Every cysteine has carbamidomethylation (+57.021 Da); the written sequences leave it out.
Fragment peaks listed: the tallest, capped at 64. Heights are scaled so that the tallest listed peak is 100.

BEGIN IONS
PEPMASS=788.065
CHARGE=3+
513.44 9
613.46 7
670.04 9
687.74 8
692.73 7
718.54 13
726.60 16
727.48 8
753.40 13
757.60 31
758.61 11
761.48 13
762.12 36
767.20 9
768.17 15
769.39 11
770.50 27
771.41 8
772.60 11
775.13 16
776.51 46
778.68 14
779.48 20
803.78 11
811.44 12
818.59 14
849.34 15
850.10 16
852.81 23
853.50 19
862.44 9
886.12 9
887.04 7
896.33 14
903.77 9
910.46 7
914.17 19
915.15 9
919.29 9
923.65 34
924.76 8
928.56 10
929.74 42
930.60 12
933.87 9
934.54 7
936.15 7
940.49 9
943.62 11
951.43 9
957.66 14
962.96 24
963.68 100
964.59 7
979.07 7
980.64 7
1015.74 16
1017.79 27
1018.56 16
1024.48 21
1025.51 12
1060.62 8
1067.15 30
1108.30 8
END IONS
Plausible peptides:
* QVIKPDGIEMGGINVDEAYWK (confidence 0.90)
Modified residues: none
Intensity explained: 14%
Backbone bonds with an ion: 7 of 20
Stretches of unproven order: Q1-E9, M10-G12, D16-A18, W20-K21
Peak annotations:
mz,ion
613.46,b_12 2+
670.04,b_13 2+
776.51,b_15 2+
811.44,y_6
910.46,y_7
933.87,b_18 2+
980.64,b_9
1015.74,b_19 2+
1024.48,y_8
1025.51,y_8 isotope

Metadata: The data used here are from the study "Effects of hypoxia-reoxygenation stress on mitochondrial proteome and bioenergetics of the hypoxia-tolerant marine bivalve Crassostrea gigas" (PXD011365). This one is from Magallana gigas. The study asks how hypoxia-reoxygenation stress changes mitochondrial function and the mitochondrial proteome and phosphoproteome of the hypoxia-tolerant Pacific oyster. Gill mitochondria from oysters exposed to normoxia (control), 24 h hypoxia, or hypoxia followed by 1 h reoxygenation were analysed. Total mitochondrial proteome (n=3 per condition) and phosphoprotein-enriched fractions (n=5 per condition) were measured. Digestion of the proteins employed trypsin. Fragment m/z values are accurate only to about 0.5.